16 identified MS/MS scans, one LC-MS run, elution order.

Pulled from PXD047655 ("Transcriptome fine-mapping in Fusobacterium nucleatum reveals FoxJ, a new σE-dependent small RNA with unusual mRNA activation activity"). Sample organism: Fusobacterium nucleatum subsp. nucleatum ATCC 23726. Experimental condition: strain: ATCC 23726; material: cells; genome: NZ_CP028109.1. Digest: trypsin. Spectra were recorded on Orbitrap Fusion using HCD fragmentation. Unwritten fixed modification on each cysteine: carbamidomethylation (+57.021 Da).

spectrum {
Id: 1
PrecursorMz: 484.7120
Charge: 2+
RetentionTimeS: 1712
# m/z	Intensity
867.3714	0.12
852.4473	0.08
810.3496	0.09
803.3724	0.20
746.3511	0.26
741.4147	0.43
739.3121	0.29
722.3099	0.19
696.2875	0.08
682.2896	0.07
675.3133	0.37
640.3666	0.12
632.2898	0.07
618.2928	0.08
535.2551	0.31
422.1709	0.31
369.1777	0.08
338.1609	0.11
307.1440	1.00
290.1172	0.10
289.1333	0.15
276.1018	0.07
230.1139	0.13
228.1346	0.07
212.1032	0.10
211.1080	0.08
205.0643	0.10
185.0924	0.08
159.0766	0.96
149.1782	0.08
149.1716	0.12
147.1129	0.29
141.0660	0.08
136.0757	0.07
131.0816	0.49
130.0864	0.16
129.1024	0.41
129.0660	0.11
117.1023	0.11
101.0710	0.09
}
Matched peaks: 147.1129 y1 +K, 307.1440 y2 +C, 422.1709 y3 +D, 535.2551 y4 +L, 682.2896 y5 +M(ox), 739.3121 y6 +G, 810.3496 y7 +A, 867.3714 y8 +G, 159.0766 b2 +TG, 230.1139 b3 +A, 129.1024 y1-H2O, 130.0864 y1-NH3, 289.1333 y2-H2O, 290.1172 y2-NH3, 618.2928 y5-CH4SO, 675.3133 y6-CH4SO, 746.3511 y7-CH4SO, 803.3724 y8-CH4SO, 141.0660 b2-H2O, 212.1032 b3-H2O, 131.0816 a2, 101.0710 int GA-CO, 129.0660 int GA, 205.0643 int GM(ox), 276.1018 int AGM(ox)
Top candidate: TGAGM(ox)LDCK
P(correct): 0.99
Taxon: Fusobacterium nucleatum

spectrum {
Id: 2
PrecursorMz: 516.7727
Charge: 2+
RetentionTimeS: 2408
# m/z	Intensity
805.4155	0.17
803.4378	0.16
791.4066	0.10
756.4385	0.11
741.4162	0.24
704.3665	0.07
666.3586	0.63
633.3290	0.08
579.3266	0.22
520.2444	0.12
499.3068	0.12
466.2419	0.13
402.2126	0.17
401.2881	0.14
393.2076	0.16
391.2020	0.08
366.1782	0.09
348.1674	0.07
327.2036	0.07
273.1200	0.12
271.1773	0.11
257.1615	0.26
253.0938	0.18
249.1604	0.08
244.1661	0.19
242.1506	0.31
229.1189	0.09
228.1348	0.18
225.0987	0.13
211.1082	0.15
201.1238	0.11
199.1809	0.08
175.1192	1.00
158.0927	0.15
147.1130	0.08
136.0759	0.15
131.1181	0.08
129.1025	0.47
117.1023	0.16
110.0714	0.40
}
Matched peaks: 147.1130 y1 +K, 244.1661 y2 +P, 391.2020 y3 +M(ox), 520.2444 y4 +E, 633.3290 y5 +I, 704.3665 y6 +A, 805.4155 y7 +T, 228.1348 b2 +VQ, 129.1025 y1-H2O, 327.2036 y3-CH4SO, 741.4162 y7-CH4SO, 211.1082 b2-NH3
Top candidate: VQTAIEM(ox)PK
P(correct): 0.90
Taxon: Fusobacterium nucleatum
Apparently also in the isolation window: LDHSLYQR, charge 2, m/z 516.27; its peaks: 175.1192 y1, 229.1189 b2, 366.1782 b3, 466.2419 y3, 579.3266 y4, 666.3586 y5

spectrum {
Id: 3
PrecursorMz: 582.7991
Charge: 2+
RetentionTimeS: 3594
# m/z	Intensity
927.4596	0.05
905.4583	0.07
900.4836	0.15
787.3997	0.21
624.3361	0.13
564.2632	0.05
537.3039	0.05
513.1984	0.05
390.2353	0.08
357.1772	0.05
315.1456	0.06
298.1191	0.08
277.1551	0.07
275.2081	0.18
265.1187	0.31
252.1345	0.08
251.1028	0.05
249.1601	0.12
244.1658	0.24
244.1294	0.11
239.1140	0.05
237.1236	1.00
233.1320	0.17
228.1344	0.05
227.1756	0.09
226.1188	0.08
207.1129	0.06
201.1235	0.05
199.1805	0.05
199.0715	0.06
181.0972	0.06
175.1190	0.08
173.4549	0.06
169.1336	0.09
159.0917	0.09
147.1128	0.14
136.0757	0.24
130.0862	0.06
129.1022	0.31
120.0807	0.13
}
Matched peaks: 147.1128 y1 +K, 275.2081 y2 +K, 390.2353 y3 +D, 537.3039 y4 +F, 624.3361 y5 +S, 787.3997 y6 +Y, 900.4836 y7 +I, 265.1187 b2 +TY, 129.1022 y1-H2O, 130.0862 y1-NH3, 237.1236 a2, 244.1294 int DK, 249.1601 int YI-CO, 251.1028 int YS, 277.1551 int YI, 513.1984 int YSFD, 120.0807 F immonium, 136.0757 Y immonium
Top candidate: TYIYSFDKK
P(correct): 0.99
Taxon: Fusobacterium nucleatum

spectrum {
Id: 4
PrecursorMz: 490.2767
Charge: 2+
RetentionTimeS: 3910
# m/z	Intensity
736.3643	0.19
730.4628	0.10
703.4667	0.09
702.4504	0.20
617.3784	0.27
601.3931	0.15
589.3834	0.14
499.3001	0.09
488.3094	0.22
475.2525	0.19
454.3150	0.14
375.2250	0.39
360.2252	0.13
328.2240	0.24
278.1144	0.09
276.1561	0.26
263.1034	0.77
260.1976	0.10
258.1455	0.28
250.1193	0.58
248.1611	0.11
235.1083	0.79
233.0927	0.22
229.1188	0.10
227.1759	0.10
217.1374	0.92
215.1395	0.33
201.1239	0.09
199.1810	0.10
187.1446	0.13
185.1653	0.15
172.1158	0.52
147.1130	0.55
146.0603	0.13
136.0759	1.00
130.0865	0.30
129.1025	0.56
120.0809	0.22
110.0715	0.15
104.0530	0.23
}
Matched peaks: 147.1130 y1 +K, 276.1561 y2 +E, 375.2250 y3 +V, 488.3094 y4 +I, 601.3931 y5 +L, 278.1144 b2 +NY, 129.1025 y1-H2O, 130.0865 y1-NH3, 258.1455 y2-H2O, 250.1193 a2, 328.2240 int TLI, 136.0759 Y immonium
Top candidate: NYTLIVEK
P(correct): 0.99
Taxon: Fusobacterium nucleatum

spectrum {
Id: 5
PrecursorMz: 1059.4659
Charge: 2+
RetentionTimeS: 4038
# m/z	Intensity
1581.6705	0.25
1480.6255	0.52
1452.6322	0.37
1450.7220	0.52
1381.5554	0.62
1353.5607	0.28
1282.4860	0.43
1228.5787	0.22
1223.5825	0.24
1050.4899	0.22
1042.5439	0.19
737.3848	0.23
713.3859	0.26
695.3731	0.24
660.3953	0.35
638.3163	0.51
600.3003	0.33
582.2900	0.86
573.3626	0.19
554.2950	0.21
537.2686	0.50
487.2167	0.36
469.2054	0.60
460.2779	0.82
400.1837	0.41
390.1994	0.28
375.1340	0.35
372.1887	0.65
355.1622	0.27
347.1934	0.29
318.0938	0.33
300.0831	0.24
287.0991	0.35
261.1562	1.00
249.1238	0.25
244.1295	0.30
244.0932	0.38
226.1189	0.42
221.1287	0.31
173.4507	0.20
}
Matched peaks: 261.1562 y2 +NK, 390.1994 y3 +E, 537.2686 y4 +F, 638.3163 y5 +T, 737.3848 y6 +V, 318.0938 b3 +DSD, 1282.4860 b11, 1381.5554 b12 +V, 1480.6255 b13 +V, 1581.6705 b14 +T, 244.1295 y2-NH3, 372.1887 y3-H2O, 300.0831 b3-H2O, 1353.5607 a12, 1452.6322 a13
Top candidate: DSDYENSDREAVVTFENK
P(correct): 0.90
Taxon: Fusobacterium nucleatum

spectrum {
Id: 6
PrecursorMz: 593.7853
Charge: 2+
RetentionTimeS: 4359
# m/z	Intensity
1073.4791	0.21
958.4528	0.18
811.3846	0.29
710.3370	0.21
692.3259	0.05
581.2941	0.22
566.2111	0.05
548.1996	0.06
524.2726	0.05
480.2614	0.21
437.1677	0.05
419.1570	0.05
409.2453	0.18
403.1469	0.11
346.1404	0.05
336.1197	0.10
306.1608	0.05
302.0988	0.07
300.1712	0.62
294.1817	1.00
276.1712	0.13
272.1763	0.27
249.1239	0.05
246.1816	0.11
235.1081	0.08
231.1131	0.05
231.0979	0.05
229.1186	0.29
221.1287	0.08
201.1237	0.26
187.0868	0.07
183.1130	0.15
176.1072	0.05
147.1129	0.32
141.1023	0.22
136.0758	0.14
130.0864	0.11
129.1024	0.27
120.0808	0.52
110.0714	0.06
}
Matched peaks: 147.1129 y1 +K, 246.1816 y2 +V, 409.2453 y3 +Y, 524.2726 y4 +D, 581.2941 y5 +G, 710.3370 y6 +E, 811.3846 y7 +T, 958.4528 y8 +F, 1073.4791 y9 +D, 229.1186 b2 +ID, 129.1024 y1-H2O, 130.0864 y1-NH3, 692.3259 y6-H2O, 201.1237 a2, 221.1287 int FT-CO, 231.0979 int TE, 231.1131 int FT-H2O, 249.1239 int FT, 302.0988 int EGD, 336.1197 int GDY, 403.1469 int TEGD, 120.0808 F immonium, 136.0758 Y immonium
Top candidate: IDFTEGDYVK
P(correct): 0.99
Taxon: Fusobacterium nucleatum

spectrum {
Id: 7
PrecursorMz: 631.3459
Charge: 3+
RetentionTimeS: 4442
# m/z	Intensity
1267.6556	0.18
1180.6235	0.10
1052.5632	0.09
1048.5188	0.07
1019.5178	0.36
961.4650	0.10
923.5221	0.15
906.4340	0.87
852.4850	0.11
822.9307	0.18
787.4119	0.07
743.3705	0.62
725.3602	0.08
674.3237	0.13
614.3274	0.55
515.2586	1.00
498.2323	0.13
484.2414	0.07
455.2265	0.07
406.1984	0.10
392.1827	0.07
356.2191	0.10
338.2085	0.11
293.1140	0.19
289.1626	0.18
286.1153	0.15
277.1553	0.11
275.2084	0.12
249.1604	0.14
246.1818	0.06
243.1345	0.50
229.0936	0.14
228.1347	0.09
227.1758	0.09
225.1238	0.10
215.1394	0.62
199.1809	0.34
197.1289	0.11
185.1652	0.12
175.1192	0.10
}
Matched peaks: 275.2084 y2 +KK, 852.4850 y7, 923.5221 y8 +A, 1052.5632 y9 +E, 1180.6235 y11 +GA, 1267.6556 y12 +S, 227.1758 b2 +II, 199.1809 a2
Top candidate: IINNGLSGAEASYDLVKK
P(correct): 0.90
Taxon: Fusobacterium nucleatum

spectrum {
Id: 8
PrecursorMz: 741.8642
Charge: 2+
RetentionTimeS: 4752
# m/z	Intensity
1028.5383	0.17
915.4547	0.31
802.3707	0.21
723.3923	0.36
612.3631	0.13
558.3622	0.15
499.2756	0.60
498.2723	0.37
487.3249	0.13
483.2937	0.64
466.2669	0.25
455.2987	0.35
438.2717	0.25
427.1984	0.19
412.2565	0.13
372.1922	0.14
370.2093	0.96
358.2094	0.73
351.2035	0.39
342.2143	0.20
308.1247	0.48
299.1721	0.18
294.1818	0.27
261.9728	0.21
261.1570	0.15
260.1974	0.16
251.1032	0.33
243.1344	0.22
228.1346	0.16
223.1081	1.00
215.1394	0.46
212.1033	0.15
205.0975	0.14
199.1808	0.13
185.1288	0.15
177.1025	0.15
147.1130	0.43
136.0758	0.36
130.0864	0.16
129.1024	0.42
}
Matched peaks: 147.1130 y1 +K, 261.1570 y2 +N, 358.2094 y3 +P, 802.3707 y7, 915.4547 y8 +L, 1028.5383 y9 +I, 251.1032 b2 +SY, 308.1247 b3 +G, 129.1024 y1-H2O, 130.0864 y1-NH3, 223.1081 a2, 136.0758 Y immonium
Top candidate: SYGFILNNTDPNK
P(correct): 0.99
Taxon: Fusobacterium nucleatum

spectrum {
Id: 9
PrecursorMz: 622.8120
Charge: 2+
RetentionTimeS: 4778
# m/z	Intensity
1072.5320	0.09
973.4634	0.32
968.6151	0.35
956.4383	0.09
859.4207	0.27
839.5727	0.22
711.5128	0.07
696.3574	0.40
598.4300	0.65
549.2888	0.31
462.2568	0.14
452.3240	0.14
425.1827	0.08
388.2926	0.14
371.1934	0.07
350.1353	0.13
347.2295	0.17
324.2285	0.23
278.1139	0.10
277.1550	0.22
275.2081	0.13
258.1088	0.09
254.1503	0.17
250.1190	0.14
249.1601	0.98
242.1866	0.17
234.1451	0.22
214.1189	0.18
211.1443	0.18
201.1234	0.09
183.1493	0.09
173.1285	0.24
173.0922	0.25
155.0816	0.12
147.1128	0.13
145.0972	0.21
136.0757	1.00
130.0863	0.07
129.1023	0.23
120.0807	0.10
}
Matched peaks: 147.1128 y1 +K, 234.1451 y2 +S, 347.2295 y3 +L, 462.2568 y4 +D, 549.2888 y5 +S, 696.3574 y6 +F, 859.4207 y7 +Y, 973.4634 y8 +N, 1072.5320 y9 +V, 173.0922 b2 +AT, 129.1023 y1-H2O, 130.0863 y1-NH3, 956.4383 y8-NH3, 155.0816 b2-H2O, 254.1503 b3-H2O, 145.0972 a2, 173.1285 int TV-CO, 201.1234 int TV, 214.1189 int VN, 250.1190 int NY-CO, 278.1139 int NY, 350.1353 int FSD, 425.1827 int NYF, 120.0807 F immonium, 136.0757 Y immonium
Top candidate: ATVNYFSDLSK
P(correct): 0.99
Taxon: Fusobacterium nucleatum
Apparently also in the isolation window: YLEGAIPILKK, charge 2, m/z 622.88; its peaks: 275.2081 y2, 277.1550 b2, 388.2926 y3, 598.4300 y5, 711.5128 y6, 839.5727 y8, 968.6151 y9

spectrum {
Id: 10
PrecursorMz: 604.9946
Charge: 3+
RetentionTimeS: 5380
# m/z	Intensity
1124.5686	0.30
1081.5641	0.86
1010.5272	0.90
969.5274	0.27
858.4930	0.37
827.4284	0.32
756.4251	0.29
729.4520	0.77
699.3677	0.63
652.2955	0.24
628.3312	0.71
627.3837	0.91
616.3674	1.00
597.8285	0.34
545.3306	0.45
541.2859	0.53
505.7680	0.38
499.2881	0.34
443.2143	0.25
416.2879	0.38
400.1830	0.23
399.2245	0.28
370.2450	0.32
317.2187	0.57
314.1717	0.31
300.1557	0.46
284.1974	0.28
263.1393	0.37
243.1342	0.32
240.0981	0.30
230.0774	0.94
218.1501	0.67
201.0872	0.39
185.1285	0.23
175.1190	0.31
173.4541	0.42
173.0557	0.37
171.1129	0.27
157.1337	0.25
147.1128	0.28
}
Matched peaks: 147.1128 y1 +K, 218.1501 y2 +A, 317.2187 y3 +V, 416.2879 y4 +V, 545.3306 y5 +E, 616.3674 y6 +A, 729.4520 y7 +L, 858.4930 y8 +E, 370.2450 b4, 499.2881 b5 +E, 628.3312 b6 +E, 699.3677 b7 +A, 827.4284 b8 +Q, 969.5274 y9-NH3, 300.1557 int AEV, 314.1717 int ELA, 399.2245 int AEVV, 443.2143 int LEEA
Top candidate: AGKLEEAQQELAEVVAK
P(correct): 0.99
Taxon: Fusobacterium nucleatum

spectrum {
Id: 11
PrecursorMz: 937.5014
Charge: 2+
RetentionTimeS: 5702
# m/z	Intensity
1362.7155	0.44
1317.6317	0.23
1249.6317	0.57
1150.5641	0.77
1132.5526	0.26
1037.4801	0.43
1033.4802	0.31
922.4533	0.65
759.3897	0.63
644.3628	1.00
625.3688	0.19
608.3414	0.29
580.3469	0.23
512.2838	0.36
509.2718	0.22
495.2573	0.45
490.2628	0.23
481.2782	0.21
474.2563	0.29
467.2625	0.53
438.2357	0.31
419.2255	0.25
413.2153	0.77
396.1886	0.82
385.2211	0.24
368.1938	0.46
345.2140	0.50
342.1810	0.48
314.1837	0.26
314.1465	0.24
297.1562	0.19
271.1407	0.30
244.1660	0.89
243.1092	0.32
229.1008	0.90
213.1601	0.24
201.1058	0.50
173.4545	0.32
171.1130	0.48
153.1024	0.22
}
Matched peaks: 244.1660 y2 +PK, 345.2140 y3 +T, 474.2563 y4 +E, 644.3628 y6 +GI, 759.3897 y7 +D, 922.4533 y8 +Y, 1037.4801 y9 +D, 1150.5641 y10 +L, 1249.6317 y11 +V, 1362.7155 y12 +L, 171.1130 b2 +VA, 413.2153 b5 +AGN, 512.2838 b6 +V, 625.3688 b7 +L, 1132.5526 y10-H2O, 153.1024 b2-H2O, 396.1886 b5-NH3, 495.2573 b6-NH3, 608.3414 b7-NH3, 385.2211 a5, 213.1601 int VL, 243.1092 int AGN, 271.1407 int GNV, 314.1465 int AAGN
Top candidate: VAAGNVLVLDYDGIETPK
P(correct): 0.99
Taxon: Fusobacterium nucleatum

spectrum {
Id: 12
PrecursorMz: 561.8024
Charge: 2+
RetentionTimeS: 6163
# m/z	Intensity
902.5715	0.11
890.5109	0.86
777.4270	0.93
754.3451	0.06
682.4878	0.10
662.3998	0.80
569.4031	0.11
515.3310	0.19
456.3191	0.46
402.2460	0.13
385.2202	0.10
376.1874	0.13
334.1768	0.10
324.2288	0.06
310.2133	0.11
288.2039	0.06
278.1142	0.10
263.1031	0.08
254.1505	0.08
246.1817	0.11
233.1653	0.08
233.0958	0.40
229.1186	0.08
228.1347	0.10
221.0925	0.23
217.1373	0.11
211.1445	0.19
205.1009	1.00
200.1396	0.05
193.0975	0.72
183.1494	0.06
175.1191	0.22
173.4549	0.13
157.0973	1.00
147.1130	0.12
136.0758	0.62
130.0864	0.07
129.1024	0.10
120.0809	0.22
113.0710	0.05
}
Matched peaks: 175.1191 y1 +R, 288.2039 y2 +I, 402.2460 y3 +N, 515.3310 y4 +I, 662.3998 y5 +F, 777.4270 y6 +D, 890.5109 y7 +I, 233.0958 b2 +TM, 385.2202 y3-NH3, 205.1009 a2, 200.1396 int IN-CO, 228.1347 int IN, 229.1186 int ID, 263.1031 int DF, 376.1874 int IDF, 120.0809 F immonium
Top candidate: TMIDFINIR
P(correct): 0.99
Taxon: Fusobacterium nucleatum

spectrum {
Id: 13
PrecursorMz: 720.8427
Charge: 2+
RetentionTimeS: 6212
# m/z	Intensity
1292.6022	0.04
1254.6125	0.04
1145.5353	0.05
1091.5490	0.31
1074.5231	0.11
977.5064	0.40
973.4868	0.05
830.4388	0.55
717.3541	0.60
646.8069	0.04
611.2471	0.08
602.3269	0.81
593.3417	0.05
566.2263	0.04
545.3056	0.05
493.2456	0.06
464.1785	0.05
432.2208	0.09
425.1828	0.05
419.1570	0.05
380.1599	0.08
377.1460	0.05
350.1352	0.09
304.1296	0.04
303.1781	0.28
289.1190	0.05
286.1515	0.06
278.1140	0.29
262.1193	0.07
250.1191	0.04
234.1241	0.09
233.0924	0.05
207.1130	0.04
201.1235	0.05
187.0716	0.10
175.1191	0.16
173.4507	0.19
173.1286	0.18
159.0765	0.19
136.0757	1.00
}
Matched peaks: 175.1191 y1 +R, 303.1781 y2 +Q, 432.2208 y3 +E, 545.3056 y4 +L, 602.3269 y5 +G, 717.3541 y6 +D, 830.4388 y7 +L, 977.5064 y8 +F, 1091.5490 y9 +N, 1254.6125 y10 +Y, 187.0716 b2 +DA, 350.1352 b3 +Y, 464.1785 b4 +N, 611.2471 b5 +F, 286.1515 y2-NH3, 1074.5231 y9-NH3, 159.0765 a2, 234.1241 int NF-CO, 250.1191 int YN-CO, 262.1193 int NF, 278.1140 int YN, 425.1828 int YNF, 136.0757 Y immonium
Top candidate: DAYNFLDGLEQR
P(correct): 0.99
Taxon: Fusobacterium nucleatum

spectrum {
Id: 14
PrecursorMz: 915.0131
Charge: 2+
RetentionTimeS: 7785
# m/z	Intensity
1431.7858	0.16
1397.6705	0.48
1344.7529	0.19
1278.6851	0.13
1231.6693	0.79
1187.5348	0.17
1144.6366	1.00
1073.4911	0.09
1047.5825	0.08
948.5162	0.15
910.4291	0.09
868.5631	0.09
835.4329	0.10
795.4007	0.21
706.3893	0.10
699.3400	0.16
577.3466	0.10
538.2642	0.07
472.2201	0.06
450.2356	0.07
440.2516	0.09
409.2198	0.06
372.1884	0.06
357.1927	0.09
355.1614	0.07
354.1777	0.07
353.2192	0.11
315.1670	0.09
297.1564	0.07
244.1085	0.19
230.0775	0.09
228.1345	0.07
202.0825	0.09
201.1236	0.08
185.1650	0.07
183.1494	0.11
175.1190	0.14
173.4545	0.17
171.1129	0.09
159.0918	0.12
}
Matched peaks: 175.1190 y1 +R, 577.3466 y5, 706.3893 y6 +E, 835.4329 y7 +E, 948.5162 y8 +L, 1047.5825 y9 +V, 1144.6366 y10 +P, 1231.6693 y11 +S, 1344.7529 y12 +L, 1431.7858 y13 +S, 171.1129 b2 +IG, 201.1236 int SL, 202.0825 int NS, 228.1345 int LN, 297.1564 int LNS-H2O, 315.1670 int LNS, 372.1884 int GLNS
Top candidate: IGLNSLSPVLEEAAFLR
P(correct): 0.99
Taxon: Fusobacterium nucleatum

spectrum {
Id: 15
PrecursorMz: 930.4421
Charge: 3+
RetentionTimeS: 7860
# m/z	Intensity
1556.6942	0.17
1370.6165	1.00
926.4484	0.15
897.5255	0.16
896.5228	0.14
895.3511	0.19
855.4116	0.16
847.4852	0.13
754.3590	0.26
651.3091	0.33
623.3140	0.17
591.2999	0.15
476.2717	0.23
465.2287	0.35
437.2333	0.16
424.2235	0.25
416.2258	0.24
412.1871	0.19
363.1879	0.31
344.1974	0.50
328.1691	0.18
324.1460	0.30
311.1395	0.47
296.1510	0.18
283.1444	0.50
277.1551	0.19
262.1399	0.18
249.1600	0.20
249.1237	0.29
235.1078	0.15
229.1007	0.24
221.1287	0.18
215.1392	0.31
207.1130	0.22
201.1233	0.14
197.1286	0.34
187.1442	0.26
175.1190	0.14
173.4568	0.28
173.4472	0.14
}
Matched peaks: 262.1399 y2 +DK, 363.1879 y3 +T, 476.2717 y4 +I, 591.2999 y5 +D, 296.1510 y5^2+, 754.3590 y6 +Y, 855.4116 y7 +T, 926.4484 y8 +A, 1370.6165 y12, 1556.6942 y13 +W, 215.1392 b2 +LT, 197.1286 b2-H2O, 344.1974 b3-H2O, 187.1442 a2, 221.1287 int TF-CO, 229.1007 int MP, 249.1237 int TF, 249.1600 int YL-CO, 277.1551 int YL, 283.1444 int FY-CO, 311.1395 int FY, 324.1460 int HW, 328.1691 int PMV, 412.1871 int TFY, 424.2235 int FYL, 465.2287 int PMVH, 651.3091 int PMVHW
Top candidate: LTFYLMPMVHWPESMATYDITDK
P(correct): 0.90
Taxon: Fusobacterium nucleatum

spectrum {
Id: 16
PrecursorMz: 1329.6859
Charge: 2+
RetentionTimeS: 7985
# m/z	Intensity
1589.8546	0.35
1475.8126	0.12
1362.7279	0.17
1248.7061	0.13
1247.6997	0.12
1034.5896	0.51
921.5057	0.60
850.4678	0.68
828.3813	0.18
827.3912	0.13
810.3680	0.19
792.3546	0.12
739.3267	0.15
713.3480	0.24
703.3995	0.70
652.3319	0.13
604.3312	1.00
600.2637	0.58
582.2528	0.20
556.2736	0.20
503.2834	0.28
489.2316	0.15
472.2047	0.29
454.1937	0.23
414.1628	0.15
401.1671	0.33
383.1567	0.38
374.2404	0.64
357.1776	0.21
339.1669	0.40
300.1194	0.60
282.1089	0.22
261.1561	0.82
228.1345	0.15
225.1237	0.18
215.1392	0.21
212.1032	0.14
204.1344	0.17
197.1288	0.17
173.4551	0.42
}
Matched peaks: 204.1344 y2 +GK, 261.1561 y3 +G, 374.2404 y4 +I, 503.2834 y5 +E, 604.3312 y6 +T, 703.3995 y7 +V, 850.4678 y8 +F, 921.5057 y9 +A, 1034.5896 y10 +L, 1247.6997 y12 +NV, 1362.7279 y13 +D, 1475.8126 y14 +L, 1589.8546 y15 +N, 357.1776 b3 +ELN, 828.3813 b8, 225.1237 b2-H2O, 339.1669 b3-H2O, 739.3267 b7-H2O, 810.3680 b8-H2O, 215.1392 a2, 212.1032 int NP, 228.1345 int LN, 282.1089 int PSD-H2O, 300.1194 int PSD, 401.1671 int PSDT, 414.1628 int NPSD, 472.2047 int PSDTA, 600.2637 int PSDTAQ, 1248.7061 y12 isotope
Top candidate: ELNPSDTAQINLDNVLAFVTEIGGK
P(correct): 0.99
Taxon: Fusobacterium nucleatum